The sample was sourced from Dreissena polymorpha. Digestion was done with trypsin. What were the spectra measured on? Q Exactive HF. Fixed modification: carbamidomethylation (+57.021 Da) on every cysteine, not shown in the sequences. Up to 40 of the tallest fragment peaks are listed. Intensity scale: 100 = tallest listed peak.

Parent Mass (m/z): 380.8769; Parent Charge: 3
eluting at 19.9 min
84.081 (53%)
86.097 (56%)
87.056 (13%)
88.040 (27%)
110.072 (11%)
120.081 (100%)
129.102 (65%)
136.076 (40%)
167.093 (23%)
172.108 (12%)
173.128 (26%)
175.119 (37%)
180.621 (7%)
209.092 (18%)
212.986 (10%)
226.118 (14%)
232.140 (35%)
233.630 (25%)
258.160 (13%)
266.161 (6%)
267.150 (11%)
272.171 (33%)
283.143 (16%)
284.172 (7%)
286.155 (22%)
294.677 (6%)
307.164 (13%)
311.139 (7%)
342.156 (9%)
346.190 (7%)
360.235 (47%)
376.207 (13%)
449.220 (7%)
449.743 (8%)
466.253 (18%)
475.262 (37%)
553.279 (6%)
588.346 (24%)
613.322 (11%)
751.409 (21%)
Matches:
  NKFYLDKGR - secure, 98%
Elemental formula: C52H81N15O14; Calculated mass: 1139.6087 Da; Explained intensity: 63%; Backbone bonds with an ion: 7 of 8; Protein: VWFA domain-containing protein (DPMN_143807, A0A9D4JKC9); Protein positions: 164-172; Protein's organism: Dreissena polymorpha; Precursor neutral mass: 1139.609 Da
Fragment ions:
120.081 F immonium
86.097 L/I immonium
84.081 K-NH3 immonium
360.235 y3
136.076 Y immonium
175.119 y1
475.262 y4
232.140 y2
88.040 D immonium
588.346 y5
751.409 y6
283.143 internal FY-CO
226.118 b2-NH3
87.056 a1
376.207 y6²⁺
172.108 y3-NH3²⁺
449.743 y7²⁺
311.139 internal FY
180.621 y3²⁺
294.677 y5²⁺
553.279 b4